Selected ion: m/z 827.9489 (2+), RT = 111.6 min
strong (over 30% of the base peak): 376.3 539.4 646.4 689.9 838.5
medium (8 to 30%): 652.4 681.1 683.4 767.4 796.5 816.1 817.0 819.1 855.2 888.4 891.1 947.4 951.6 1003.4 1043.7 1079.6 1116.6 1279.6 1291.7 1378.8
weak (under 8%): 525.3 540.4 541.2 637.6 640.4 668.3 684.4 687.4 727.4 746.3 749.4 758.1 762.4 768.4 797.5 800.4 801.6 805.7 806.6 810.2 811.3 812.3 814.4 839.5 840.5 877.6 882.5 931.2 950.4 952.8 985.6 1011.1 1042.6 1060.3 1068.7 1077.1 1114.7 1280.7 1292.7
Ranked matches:
1) YISPDQLADLYK(+229.16) (confident)
Modified residues: a TMT 6/10/11-plex tag on K12 | Chemical formula: C74[13C]4H120N15[15N]O23 | Calculated monoisotopic mass: 1653.8817 Da | Intensity explained: 66% | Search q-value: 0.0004 | Species: Homo sapiens | Measured neutral mass: 1653.883 Da
Labelled peaks: 376.3 (y1) | 539.4 (y2) | 646.4 (y9++) | 652.4 (y3) | 687.4 (b6-NH3) | 689.9 (y10++) | 749.4 (y4-H2O) | 767.4 (y4) | 768.4 (y4 isotope) | 800.4 (b7-NH3) | 819.1 (p-H2O++) | 838.5 (y5) | 839.5 (y5 isotope) | 888.4 (b8) | 951.6 (y6) | 985.6 (b9-H2O) | 1003.4 (b9) | 1079.6 (y7) | 1116.6 (b10) | 1279.6 (b11) | 1280.7 (b11 isotope) | 1291.7 (y9) | 1292.7 (y9 isotope) | 1378.8 (y10)

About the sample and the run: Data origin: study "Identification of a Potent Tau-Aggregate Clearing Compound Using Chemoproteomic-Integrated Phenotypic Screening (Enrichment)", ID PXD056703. Sample from Homo sapiens. Conditions of this sample: strain: SH-SY5Y; material: cell lysate; extract: streptavidin enrichment of probe-labelled proteins. For digestion, trypsin was used. Tandem mass spectra were obtained on Orbitrap Fusion Lumos by means of CID fragmentation. Expect fragment mass errors of up to 0.5 m/z.